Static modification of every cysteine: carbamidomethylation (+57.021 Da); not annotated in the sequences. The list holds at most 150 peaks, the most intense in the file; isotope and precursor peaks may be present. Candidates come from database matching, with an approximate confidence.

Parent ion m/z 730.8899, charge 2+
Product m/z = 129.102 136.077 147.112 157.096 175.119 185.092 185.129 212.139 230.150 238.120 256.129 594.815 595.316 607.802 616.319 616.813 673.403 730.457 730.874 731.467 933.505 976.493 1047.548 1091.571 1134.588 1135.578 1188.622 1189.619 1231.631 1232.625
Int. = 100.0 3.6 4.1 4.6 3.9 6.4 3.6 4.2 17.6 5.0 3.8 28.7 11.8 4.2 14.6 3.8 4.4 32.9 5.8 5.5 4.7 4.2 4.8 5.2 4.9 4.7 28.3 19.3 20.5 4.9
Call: TKPSASSEGAK(+43.01)NLK (0.35)
Precursor neutral mass: 1459.765 Da
Assigned peaks: 129.102 y1-H2O; 147.112 y1; 212.139 b2-H2O; 230.150 b2; 238.120 int(PSA-H2O); 256.129 int(PSA); 607.802 y12-NH3^2+; 616.319 y12^2+; 673.403 y6; 976.493 y9; 1047.548 y10; 1134.588 y11; 1231.631 y12; 1232.625 y12 M+1

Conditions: The material is from Dreissena polymorpha. Enzyme: trypsin. For these measurements the instrument was Q Exactive.